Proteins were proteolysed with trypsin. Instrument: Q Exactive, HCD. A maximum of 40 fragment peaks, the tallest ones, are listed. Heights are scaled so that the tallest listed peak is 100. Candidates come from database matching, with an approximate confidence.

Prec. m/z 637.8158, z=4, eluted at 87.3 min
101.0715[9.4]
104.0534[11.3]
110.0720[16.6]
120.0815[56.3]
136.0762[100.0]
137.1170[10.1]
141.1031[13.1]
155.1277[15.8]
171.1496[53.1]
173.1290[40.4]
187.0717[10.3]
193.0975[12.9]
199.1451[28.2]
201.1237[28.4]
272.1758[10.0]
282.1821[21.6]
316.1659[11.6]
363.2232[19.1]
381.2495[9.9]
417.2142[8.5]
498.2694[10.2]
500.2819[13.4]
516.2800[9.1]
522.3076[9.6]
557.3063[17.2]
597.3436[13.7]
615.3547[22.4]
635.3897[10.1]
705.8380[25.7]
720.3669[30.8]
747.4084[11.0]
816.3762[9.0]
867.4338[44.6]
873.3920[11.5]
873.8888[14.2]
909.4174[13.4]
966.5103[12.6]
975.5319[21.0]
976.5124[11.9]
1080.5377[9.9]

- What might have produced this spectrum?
  VVTVFSVADGYSENNVFYGHHAK[+8.0142]
Certainty: firm
Runners-up: none in contention

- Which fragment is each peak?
  136.0762: imm(Y)
120.0815: imm(F)
171.1496: a2
867.4338: y7
173.1290: int. VT-CO
720.3669: y6
201.1237: int. VT
199.1451: b2
705.8380: y12^2+
615.3547: b6-H2O
282.1821: b3-H2O
975.5319: b10
363.2232: y3
557.3063: y5
110.0720: imm(H)
155.1277: y1
873.8888: y15^2+ iso1
500.2819: y4
966.5103: y8
873.3920: y15^2+
187.0717: int. AD
137.1170: y1-H2O
381.2495: b4-H2O
1080.5377: y9

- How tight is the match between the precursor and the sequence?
  The calculated m/z is 637.8141, so the error is +2.6 ppm.

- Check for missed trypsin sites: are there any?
  None.